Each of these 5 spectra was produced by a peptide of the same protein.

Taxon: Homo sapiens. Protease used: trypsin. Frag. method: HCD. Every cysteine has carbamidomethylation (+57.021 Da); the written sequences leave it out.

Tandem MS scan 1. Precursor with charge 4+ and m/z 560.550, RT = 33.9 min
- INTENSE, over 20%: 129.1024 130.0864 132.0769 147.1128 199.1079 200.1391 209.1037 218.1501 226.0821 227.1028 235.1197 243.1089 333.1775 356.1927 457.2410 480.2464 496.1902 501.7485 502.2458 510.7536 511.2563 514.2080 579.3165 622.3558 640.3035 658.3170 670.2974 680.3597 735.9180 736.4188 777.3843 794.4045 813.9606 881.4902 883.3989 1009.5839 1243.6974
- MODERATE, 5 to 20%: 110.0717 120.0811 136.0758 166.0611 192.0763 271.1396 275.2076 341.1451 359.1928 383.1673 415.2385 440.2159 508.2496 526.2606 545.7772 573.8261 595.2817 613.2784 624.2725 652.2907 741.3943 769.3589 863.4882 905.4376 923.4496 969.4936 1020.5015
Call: AHSSMVGVNLPHKASGFLMKK
P(correct): 0.99
Could also be: -
Fragment assignments: 110.07 Imm-H, 120.08 Imm-F, 129.10 y1-H2O, 130.09 y1-NH3, 147.11 y1, 209.10 b2, 271.14 internal-GVN, 275.21 y2, 383.17 b4, 415.24 y11^3, 514.21 b5, 573.83 y10^2, 613.28 b6, 622.36 y11^2, 652.29 b7-H2O, 670.30 b7, 735.92 y13^2, 736.42 y13^2 M+1, 769.36 b8, 813.96 y15^2, 863.49 y16^2, 881.49 y8, 1009.58 y9, 1243.70 y11

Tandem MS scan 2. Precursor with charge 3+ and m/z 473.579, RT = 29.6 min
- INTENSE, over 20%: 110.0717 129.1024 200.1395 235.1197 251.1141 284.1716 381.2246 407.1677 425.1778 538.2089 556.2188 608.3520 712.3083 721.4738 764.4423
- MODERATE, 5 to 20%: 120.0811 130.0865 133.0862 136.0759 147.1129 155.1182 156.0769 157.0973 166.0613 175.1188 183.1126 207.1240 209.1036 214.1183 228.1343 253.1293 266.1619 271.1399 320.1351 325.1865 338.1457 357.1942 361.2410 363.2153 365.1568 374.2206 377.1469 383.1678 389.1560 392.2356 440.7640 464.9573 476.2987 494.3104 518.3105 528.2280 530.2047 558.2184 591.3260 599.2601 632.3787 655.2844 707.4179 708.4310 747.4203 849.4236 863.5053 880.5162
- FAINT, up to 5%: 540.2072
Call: (ac)-AHSSMVGVNLPHK
P(correct): 0.99
Could also be: -
Fragment assignments: 110.07 Imm-H, 129.10 y1-H2O, 130.09 y1-NH3, 147.11 y1, 157.10 internal-VG, 200.14 internal-NL-CO, 207.12 internal-PH-CO, 214.12 internal-VN, 228.13 internal-NL, 235.12 internal-PH, 251.11 b2, 266.16 y2-H2O, 271.14 internal-GVN, 284.17 y2, 320.14 b3-H2O, 325.19 internal-NLP, 338.15 b3, 363.22 y3-H2O, 381.22 y3, 407.17 b4-H2O, 425.18 b4, 476.30 y4-H2O, 494.31 y4, 538.21 b5-H2O, 556.22 b5, 591.33 y5-NH3, 608.35 y5, 655.28 b6, 707.42 y6, 712.31 b7, 747.42 y7-NH3, 764.44 y7, 863.51 y8

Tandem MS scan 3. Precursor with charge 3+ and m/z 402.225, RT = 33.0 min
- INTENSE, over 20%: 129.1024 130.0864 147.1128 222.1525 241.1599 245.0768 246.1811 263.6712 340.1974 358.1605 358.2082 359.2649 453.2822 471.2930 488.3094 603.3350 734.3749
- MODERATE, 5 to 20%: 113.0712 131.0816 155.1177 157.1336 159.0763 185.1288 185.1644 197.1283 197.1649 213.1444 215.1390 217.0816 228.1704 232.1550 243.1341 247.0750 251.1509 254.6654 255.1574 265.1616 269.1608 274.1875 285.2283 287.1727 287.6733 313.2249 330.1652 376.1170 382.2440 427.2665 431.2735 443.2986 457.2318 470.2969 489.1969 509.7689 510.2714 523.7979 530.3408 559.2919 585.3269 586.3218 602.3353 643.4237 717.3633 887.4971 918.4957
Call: GTKALMDEIVK
P(correct): 0.99
Could also be: -
Fragment assignments: 129.10 y1-H2O, 130.09 y1-NH3, 131.08 a2, 147.11 y1, 157.13 internal-AL-CO, 159.08 b2, 185.13 internal-AL, 215.14 internal-EI-CO, 217.08 internal-DE-CO, 228.17 y2-H2O, 243.13 internal-EI, 245.08 internal-DE, 246.18 y2, 247.08 internal-MD, 269.16 b3-H2O, 287.17 b3, 313.22 internal-KAL, 340.20 b4-H2O, 358.16 internal-DEI, 358.21 b4, 359.26 y3, 376.12 internal-MDE, 443.30 a5, 453.28 b5-H2O, 457.23 internal-DEIV, 470.30 y4-H2O, 471.29 b5, 488.31 y4, 523.80 y9^2, 585.33 y5-H2O, 602.34 b6, 603.34 y5, 717.36 b7, 734.37 y6, 918.50 y8

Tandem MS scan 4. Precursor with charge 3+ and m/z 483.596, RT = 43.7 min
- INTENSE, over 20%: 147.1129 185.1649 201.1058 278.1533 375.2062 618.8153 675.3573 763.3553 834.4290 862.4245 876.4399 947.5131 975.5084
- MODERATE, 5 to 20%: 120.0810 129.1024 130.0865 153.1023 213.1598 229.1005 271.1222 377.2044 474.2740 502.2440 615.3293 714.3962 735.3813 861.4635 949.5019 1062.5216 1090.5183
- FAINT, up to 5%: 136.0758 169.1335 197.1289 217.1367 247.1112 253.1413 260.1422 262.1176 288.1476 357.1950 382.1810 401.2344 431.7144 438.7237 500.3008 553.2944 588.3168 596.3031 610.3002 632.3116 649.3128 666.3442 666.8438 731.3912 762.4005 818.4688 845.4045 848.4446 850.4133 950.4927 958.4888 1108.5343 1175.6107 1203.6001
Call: VIMRVDFNVPMK
P(correct): 0.99
Could also be: -
Fragment assignments: 120.08 Imm-F, 129.10 y1-H2O, 130.09 y1-NH3, 147.11 y1, 169.13 internal-VP-CO, 185.16 a2, 197.13 internal-VP, 201.11 internal-PM-CO, 213.16 b2, 229.10 internal-PM, 260.14 y2-H2O, 262.12 internal-FN, 278.15 y2, 288.15 internal-MR, 357.20 y3-H2O, 375.21 y3, 401.23 internal-IMR, 474.27 y4, 500.30 b4, 502.24 internal-MRVD, 553.29 y9^2, 588.32 y5, 610.30 y10-NH3^2, 618.82 y10^2, 666.84 y11-NH3^2, 675.36 y11^2, 714.40 b6, 735.38 y6, 850.41 y7, 861.46 b7, 947.51 a8, 958.49 b8-NH3, 975.51 b8

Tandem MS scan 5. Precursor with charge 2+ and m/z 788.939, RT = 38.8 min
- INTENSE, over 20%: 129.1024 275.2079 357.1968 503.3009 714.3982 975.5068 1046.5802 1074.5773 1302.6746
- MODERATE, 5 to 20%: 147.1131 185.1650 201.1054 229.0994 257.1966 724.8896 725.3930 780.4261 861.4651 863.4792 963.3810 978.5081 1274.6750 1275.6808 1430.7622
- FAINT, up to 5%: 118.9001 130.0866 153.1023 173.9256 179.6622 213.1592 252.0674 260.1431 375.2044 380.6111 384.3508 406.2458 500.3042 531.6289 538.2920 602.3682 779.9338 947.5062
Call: VIMRVDFNVPMKK
P(correct): 0.99
Could also be: -
Fragment assignments: 129.10 y1-H2O, 130.09 y1-NH3, 147.11 y1, 185.17 a2, 201.11 internal-PM-CO, 213.16 b2, 229.10 internal-PM, 257.20 y2-H2O, 260.14 internal-MK, 275.21 y2, 357.20 internal-PMK, 406.25 y3, 500.30 b4, 503.30 y4, 602.37 y5, 714.40 b6, 779.93 precursor-H2O^2, 780.43 precursor-NH3^2, 861.47 b7, 863.48 y7, 975.51 b8, 978.51 y8, 1046.58 a9, 1074.58 b9, 1274.68 a11, 1275.68 a11 M+1, 1302.67 b11, 1430.76 b12

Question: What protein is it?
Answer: Phosphoglycerate kinase 2 (PGK2, P07205).

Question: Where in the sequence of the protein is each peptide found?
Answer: VIMRVDFNVPMK (19-30), VIMRVDFNVPMKK (19-31), AHSSMVGVNLPHK (172-184), AHSSMVGVNLPHKASGFLMKK (172-192), GTKALMDEIVK (351-361).

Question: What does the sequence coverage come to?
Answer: The peptides cover 45 of the 417 residues, i.e. 11%.